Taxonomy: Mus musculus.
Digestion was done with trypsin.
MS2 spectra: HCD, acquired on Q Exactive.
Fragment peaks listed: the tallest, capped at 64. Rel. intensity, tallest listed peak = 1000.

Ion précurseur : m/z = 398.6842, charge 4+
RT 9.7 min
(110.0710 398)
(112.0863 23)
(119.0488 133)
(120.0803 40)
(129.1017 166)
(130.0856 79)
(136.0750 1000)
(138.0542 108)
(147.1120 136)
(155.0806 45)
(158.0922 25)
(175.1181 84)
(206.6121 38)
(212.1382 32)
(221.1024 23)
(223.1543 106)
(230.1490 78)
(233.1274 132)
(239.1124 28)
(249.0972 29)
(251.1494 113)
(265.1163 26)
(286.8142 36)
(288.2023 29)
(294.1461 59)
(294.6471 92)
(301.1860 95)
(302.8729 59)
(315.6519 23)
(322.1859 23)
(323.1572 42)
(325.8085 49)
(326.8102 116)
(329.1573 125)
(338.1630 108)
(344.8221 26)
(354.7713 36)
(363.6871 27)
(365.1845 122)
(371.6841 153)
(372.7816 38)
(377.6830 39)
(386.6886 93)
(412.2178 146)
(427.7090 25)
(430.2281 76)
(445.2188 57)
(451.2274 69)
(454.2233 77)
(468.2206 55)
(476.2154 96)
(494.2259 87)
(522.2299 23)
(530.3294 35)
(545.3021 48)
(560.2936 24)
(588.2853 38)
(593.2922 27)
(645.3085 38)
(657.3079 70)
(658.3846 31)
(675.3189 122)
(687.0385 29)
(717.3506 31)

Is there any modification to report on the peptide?
Yes, it is modified: oxidation on M12.

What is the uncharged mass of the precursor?
Subtract 1.00728 from the m/z and multiply the result by 4: 1590.708 Da.

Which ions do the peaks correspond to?
147.1120 [y1 +K]; 294.1461 [y2 +M[Oxidation]]; 365.1845 [y3 +A]; 494.2259 [y4 +E]; 251.1494 [b2 +HL]; 322.1859 [b3 +A]; 451.2274 [b4 +E]; 588.2853 [b5 +H]; 294.6471 [b5^2+]; 675.3189 [b6 +S]; 338.1630 [b6^2+]; 386.6886 [b7^2+ +P]; 468.2206 [b8^2+ +Y]; 129.1017 [y1-H2O]; 130.0856 [y1-NH3]; 230.1490 [y2-CH4SO]; 301.1860 [y3-CH4SO]; 430.2281 [y4-CH4SO]; 476.2154 [y4-H2O]; 593.2922 [y5-CH4SO]; 657.3079 [b6-H2O]; 329.1573 [b6-H2O^2+]; 377.6830 [b7-H2O^2+]; 223.1543 [a2]; 560.2936 [a5]; 110.0710 [imm H]; 136.0750 [imm Y]

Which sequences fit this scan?
* HLAEHSPYYEAM[Oxidation]K, 0.99